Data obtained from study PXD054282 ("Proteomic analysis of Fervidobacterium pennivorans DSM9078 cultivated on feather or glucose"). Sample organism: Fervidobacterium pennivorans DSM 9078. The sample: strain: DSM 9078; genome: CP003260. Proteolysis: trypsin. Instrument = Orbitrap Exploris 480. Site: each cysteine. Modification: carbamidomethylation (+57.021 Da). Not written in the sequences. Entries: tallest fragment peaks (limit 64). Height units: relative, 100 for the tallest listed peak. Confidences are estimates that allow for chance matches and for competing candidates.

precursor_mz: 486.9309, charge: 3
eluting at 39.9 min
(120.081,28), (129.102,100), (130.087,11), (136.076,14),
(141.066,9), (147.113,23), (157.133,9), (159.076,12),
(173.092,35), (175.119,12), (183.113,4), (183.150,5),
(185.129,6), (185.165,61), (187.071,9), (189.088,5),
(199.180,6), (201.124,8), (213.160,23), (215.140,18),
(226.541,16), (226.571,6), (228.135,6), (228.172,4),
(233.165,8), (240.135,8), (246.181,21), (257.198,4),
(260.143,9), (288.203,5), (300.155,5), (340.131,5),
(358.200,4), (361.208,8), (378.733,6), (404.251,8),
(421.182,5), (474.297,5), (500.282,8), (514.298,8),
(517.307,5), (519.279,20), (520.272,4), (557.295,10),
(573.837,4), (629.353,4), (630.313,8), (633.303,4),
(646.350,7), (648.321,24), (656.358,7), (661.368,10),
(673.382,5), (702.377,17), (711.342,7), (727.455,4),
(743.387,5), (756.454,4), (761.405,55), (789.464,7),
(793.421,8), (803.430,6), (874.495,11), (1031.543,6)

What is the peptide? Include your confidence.
ADIKEVTGGNIDVK
Posterior probability: 0.99

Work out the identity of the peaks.
147.113 → y1 +K
246.181 → y2 +V
361.208 → y3 +D
474.297 → y4 +I
702.377 → y7 +GGN
803.430 → y8 +T
1031.543 → y10 +EV
187.071 → b2 +AD
300.155 → b3 +I
557.295 → b5 +KE
656.358 → b6 +V
129.102 → y1-H2O
130.087 → y1-NH3
228.172 → y2-H2O
648.321 → b13-NH3(2+)
159.076 → a2